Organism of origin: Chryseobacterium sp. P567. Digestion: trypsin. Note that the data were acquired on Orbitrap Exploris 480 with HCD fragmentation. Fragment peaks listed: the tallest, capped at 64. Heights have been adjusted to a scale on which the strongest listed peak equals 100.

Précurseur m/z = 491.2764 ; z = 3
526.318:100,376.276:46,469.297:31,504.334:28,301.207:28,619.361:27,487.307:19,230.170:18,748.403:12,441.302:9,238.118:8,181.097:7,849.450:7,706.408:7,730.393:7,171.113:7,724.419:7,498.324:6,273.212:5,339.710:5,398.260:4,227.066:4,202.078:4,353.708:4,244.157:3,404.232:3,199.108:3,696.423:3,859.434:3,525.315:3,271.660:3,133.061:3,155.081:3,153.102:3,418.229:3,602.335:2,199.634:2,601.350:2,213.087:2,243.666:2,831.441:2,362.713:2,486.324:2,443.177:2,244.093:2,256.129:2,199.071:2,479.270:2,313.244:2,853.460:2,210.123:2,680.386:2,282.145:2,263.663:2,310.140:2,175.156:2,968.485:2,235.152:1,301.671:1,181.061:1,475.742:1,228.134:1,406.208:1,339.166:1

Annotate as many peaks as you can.
y1 = 376.276, y2 = 504.334, y3 = 619.361, y4 = 748.403, y5 = 849.450, b1 = 301.207, b2 = 398.260, b3 = 469.297, b4 = 526.318, b6 = 724.419, b7 = 853.460, b8 = 968.485, y2-H2O = 486.324, y2-NH3 = 487.307, y2-NH3++ = 244.157, y3-H2O = 601.350, y3-NH3 = 602.335, y3-NH3++ = 301.671, y4-H2O = 730.393, y5-H2O = 831.441, b6-H2O = 706.408, a1 = 273.212, a3 = 441.302, a4 = 498.324, a6 = 696.423, internal-GP = 155.081, internal-PT-CO = 171.113, internal-PT-H2O = 181.097, internal-PT = 199.108, internal-GPT-H2O = 238.118, internal-DQ = 244.093, internal-GPT = 256.129, internal-PTED = 443.177, tag ion = 230.170

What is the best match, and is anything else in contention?
[+229.1629]-APAGPTEDQK[+229.1629]
Reliability: 99%

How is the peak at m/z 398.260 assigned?
m/z 398.260 represents b2, namely the first 2 residues (AP), charge 1+.